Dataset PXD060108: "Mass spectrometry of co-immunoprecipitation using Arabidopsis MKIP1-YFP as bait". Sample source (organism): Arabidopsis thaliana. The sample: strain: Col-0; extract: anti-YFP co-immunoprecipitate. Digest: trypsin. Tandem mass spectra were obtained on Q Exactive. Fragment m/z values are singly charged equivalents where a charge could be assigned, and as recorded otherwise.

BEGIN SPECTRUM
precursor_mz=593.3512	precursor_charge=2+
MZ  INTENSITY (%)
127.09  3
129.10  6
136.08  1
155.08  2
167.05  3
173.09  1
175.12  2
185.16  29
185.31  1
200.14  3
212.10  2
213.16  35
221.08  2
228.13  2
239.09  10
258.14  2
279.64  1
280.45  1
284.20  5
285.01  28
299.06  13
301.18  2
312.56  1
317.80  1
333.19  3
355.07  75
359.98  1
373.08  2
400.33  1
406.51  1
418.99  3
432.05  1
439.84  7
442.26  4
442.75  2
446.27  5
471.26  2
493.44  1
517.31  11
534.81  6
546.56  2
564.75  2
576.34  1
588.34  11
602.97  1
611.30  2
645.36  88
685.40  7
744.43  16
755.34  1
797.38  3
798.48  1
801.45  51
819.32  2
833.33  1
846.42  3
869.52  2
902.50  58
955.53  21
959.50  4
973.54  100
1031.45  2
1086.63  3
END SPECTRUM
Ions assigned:
int AT-H2O 155.08
int AT 173.09
y1 175.12
a2 185.16
b2 213.16
int VGA 228.13
int TGV 258.14
b3 284.20
y3 333.19
b5 442.26
y10-H2O++ 442.75
y4 446.27
y5 517.31
y12-H2O++ 534.81
y6 588.34
y7 645.36
y8 744.43
y9 801.45
y10 902.50
y11-H2O 955.53
y11 973.54
y12 1086.63
Candidates:
1. VLATGVGAALSAR, probability 99%
PTMs: none; Calculated mass: 1184.6877 Da; Precursor error: +0.1 ppm; Share of listed intensity explained: 69%; Bonds covered: 11 of 12; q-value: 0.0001; Precursor neutral mass: 1184.688 Da; Order not shown by the fragments: S11-A12